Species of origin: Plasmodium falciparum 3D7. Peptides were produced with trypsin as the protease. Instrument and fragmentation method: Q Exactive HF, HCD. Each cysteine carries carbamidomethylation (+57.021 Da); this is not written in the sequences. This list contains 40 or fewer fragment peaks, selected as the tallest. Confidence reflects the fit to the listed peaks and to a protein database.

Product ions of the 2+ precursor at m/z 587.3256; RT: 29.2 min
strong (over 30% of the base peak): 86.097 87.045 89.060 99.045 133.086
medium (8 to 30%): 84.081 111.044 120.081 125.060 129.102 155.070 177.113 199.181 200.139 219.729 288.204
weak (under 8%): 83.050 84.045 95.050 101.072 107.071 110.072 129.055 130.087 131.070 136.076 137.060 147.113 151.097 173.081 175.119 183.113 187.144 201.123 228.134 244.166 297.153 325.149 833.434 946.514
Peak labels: 175.119 [y1], 288.204 [y2], 833.434 [y7], 946.514 [y8], 228.134 [b2], 200.139 [a2], 84.045 [imm. E-H2O], 86.097 [imm. L/I]
Match: NLLLTESDLR (confidence 90%)
Modifications: none
Elemental formula: C50H88N14O18
Calculated monoisotopic mass: 1172.6401 Da
Precursor mass error: -2.9 ppm
Explained intensity: 21%
Protein match: Serine/threonine-protein phosphatase (PF3D7_1018200, C6S3C9)
Residues: 1269-1278
Organism: Plasmodium falciparum
Measured neutral mass: 1172.637 Da